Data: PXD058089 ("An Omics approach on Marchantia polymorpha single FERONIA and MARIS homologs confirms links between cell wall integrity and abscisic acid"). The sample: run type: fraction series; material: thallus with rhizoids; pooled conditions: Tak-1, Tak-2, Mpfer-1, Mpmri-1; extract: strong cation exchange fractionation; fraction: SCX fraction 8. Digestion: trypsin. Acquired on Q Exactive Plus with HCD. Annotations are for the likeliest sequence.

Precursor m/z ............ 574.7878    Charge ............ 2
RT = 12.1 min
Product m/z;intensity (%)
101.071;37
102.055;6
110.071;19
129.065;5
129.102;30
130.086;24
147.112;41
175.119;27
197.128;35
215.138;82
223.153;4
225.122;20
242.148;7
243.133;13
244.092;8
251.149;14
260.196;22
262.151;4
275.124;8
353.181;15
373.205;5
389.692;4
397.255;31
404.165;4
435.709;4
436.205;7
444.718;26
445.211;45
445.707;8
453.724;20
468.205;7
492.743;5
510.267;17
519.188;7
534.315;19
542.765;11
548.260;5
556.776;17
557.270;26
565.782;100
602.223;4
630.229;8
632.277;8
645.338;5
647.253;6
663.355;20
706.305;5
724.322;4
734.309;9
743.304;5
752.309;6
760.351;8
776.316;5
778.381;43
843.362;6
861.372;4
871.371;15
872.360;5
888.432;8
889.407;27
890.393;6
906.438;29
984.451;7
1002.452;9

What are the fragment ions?
147.112 y1, 260.196 y2, 397.255 y3, 534.315 y4, 663.355 y5, 778.381 y6, 389.692 y6²⁺, 906.438 y7, 453.724 y7²⁺, 510.267 y8²⁺, 243.133 b2, 1002.452 b8, 129.102 y1-H2O, 130.086 y1-NH3, 645.338 y5-H2O, 888.432 y7-H2O, 889.407 y7-NH3, 444.718 y7-H2O²⁺, 445.211 y7-NH3²⁺, 225.122 b2-H2O, 353.181 b3-H2O, 468.205 b4-H2O, 734.309 b6-H2O, 871.371 b7-H2O, 984.451 b8-H2O, 102.055 a1, 215.138 a2, 565.782 precursor-H2O²⁺, 223.153 HL-CO internal, 242.148 LQ internal, 244.092 QD internal, 251.149 HL internal, 275.124 HH internal, 404.165 EHH internal, 101.071 imm(Q), 110.071 imm(H)

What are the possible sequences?
ELQDEHHLK (prob. 0.99)

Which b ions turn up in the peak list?
b2 and b8.

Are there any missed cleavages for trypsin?
No, none.

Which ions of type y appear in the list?
y1, y2, y3, y4, y5, y6, y7 and y8.